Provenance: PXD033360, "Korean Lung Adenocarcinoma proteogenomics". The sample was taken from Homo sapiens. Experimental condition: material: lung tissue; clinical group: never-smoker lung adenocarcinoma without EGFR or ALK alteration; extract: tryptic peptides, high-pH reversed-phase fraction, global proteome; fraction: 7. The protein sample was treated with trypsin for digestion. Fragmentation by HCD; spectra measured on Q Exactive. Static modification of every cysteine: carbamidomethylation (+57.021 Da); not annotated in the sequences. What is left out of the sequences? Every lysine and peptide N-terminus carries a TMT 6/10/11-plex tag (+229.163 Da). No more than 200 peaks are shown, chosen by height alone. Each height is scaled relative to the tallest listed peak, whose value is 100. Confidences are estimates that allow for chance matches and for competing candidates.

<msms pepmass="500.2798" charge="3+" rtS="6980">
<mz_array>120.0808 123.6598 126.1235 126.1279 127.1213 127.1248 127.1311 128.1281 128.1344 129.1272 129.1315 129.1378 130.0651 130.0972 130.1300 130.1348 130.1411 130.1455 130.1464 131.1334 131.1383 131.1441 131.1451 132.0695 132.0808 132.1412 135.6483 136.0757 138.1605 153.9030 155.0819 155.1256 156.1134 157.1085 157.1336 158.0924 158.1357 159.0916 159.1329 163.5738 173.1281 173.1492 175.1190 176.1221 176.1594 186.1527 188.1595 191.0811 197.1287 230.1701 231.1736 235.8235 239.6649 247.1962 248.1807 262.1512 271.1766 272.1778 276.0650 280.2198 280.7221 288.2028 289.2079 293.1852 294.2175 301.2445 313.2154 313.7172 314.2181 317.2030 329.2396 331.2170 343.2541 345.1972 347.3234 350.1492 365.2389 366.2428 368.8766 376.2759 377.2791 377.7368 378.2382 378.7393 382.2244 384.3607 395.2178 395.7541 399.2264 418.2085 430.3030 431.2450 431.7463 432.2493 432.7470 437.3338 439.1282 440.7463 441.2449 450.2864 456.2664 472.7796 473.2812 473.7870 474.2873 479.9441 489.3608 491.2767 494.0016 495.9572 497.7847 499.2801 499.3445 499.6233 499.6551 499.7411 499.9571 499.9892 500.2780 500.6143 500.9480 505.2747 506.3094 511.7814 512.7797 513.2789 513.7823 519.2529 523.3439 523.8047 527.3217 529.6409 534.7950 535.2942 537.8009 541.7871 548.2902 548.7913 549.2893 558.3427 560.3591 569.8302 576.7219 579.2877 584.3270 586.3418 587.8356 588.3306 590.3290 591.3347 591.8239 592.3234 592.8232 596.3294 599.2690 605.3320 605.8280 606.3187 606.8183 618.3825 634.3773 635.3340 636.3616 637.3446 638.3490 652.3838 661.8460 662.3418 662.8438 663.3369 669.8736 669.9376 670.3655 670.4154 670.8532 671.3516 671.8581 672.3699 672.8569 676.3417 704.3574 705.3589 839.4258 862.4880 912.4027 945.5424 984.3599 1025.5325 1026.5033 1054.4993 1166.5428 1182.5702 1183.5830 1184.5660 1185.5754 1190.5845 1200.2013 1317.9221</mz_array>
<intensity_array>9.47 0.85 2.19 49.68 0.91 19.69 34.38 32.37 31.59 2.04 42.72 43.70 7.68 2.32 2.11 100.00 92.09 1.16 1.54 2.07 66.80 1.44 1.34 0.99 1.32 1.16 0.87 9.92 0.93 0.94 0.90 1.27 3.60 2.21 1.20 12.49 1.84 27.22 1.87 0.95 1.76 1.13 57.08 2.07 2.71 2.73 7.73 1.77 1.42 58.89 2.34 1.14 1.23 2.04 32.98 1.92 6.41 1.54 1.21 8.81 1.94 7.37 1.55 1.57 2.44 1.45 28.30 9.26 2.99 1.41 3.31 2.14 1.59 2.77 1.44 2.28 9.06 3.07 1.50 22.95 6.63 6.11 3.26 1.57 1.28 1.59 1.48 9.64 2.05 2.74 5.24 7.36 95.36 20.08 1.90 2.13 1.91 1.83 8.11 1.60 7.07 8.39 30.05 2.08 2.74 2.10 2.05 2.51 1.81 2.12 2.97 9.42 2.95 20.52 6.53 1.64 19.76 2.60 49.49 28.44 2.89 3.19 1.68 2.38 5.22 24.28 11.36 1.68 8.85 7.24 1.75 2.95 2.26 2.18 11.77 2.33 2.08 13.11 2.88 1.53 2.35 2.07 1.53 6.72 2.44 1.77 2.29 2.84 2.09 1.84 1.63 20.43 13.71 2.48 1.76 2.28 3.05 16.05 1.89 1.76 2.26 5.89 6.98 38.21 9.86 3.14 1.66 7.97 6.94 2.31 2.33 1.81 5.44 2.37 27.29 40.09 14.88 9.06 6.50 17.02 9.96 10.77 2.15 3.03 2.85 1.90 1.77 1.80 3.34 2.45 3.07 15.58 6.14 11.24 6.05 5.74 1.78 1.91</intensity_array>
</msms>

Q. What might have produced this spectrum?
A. KCDYWIR (95%)

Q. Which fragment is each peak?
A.
- 175.1190: y1
- 288.2028: y2
- 637.3446: y4
- 912.4027: y6
- 294.2175: b1++
- 862.4880: b3
- 431.7463: b3++
- 513.2789: b4++
- 606.3187: b5++
- 157.1085: y1-H2O
- 158.0924: y1-NH3
- 271.1766: y2-NH3
- 500.2780: precursor+++
- 439.1282: int CDY
- 136.0757: immonium Y
- 159.0916: immonium W
- 230.1701: cleaved tag
- 126.1235: reporter ion
- 126.1279: reporter ion
- 127.1213: reporter ion
- 127.1248: reporter ion
- 127.1311: reporter ion
- 128.1281: reporter ion
- 128.1344: reporter ion
- 129.1272: reporter ion
- 129.1315: reporter ion
- 129.1378: reporter ion
- 130.1300: reporter ion
- 130.1348: reporter ion
- 130.1411: reporter ion
- 130.1455: reporter ion
- 130.1464: reporter ion
- 131.1334: reporter ion
- 131.1383: reporter ion
- 131.1441: reporter ion
- 131.1451: reporter ion
- 176.1221: y1 isotope
- 231.1736: cleaved tag isotope
- 272.1778: y2-NH3 isotope
- 289.2079: y2 isotope
- 432.2493: b3++ isotope
- 432.7470: b3++ 2nd isotope
- 500.6143: precursor+++ isotope
- 500.9480: precursor+++ 2nd isotope
- 513.7823: b4++ isotope
- 606.8183: b5++ isotope
- 638.3490: y4 isotope

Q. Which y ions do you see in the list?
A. y1, y2, y4 and y6.

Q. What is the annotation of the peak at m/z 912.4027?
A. What appears at m/z 912.4027 is y6, namely the last 6 residues (CDYWIR), charge 1+.

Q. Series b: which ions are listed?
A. b1, b3, b4 and b5.